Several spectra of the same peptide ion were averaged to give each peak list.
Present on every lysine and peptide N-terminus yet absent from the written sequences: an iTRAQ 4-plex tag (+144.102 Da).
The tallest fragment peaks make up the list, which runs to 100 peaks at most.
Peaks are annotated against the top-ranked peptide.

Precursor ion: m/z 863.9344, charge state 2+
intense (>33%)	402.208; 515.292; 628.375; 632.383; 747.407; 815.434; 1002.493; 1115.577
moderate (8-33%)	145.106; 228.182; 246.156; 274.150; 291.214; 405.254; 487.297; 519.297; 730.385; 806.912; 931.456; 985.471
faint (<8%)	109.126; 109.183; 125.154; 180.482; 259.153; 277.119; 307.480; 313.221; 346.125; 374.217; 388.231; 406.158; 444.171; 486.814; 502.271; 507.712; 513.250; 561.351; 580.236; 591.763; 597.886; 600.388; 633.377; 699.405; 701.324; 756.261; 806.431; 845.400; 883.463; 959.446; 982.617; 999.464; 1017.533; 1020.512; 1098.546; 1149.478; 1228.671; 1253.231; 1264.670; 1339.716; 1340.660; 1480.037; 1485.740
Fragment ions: 291.214 = y1, 405.254 = y2, 519.297 = y3, 632.383 = y4, 747.407 = y5, 274.150 = b1, 402.208 = b2, 515.292 = b3, 628.375 = b4, 699.405 = b5, 388.231 = y2-NH3, 502.271 = y3-NH3, 730.385 = y5-NH3, 246.156 = a1, 374.217 = a2, 487.297 = a3, 600.388 = a4, 145.106 = tag ion, 633.377 = y4 13C
Proposed peptide: EQIIAS[Phospho]NDLNNK
Assignment confidence: 99%
Next best: -
Molecular formula: C64[13C]6H120N19[15N]2O27P; Calculated mass: 1725.8542 Da; Matched intensity: 61%; Cleavages seen: 10 of 11

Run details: Source species: Plasmodium falciparum. Frag. method: HCD.